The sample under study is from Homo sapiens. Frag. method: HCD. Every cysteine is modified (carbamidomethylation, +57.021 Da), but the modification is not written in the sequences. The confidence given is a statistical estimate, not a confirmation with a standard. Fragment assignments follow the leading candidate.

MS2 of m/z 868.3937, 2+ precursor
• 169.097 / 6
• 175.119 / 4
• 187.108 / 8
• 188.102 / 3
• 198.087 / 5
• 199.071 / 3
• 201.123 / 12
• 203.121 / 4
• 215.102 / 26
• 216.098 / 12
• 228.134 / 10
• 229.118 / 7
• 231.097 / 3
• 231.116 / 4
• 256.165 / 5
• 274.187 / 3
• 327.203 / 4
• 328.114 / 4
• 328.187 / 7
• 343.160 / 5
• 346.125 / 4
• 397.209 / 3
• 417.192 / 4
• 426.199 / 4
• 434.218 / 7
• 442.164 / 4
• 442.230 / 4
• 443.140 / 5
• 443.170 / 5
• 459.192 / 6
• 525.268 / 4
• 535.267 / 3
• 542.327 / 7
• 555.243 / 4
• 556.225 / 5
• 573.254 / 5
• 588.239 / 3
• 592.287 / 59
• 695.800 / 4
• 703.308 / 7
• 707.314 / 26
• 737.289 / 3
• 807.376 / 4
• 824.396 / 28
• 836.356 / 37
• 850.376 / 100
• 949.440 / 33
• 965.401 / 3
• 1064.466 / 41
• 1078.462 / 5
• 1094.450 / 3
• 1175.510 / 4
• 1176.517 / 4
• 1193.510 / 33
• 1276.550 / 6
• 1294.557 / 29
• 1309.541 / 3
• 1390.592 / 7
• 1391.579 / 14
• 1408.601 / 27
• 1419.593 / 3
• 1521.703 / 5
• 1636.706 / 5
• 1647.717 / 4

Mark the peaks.
274.187 y2; 434.218 y3; 535.267 y4; 592.287 y5; 707.314 y6; 836.356 y7; 949.440 y8; 1064.466 y9; 1193.510 y10; 1294.557 y11; 1408.601 y12; 1636.706 y14; 215.102 b2; 328.187 b3; 442.230 b4; 417.192 y3-NH3; 1175.510 y10-H2O; 1276.550 y11-H2O; 1390.592 y12-H2O; 1391.579 y12-NH3; 695.800 y12-H2O^2; 525.268 b5-H2O; 187.108 a2; 188.102 NT-CO internal; 198.087 NT-H2O internal; 201.123 DI-CO internal; 216.098 NT internal; 228.134 IN internal; 229.118 DI internal; 231.097 TE internal; 328.114 TED-H2O internal; 343.160 DIN internal; 346.125 TED internal; 1176.517 y10-H2O isotope

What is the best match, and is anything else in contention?
VDINTEDLEDGTCRV 99%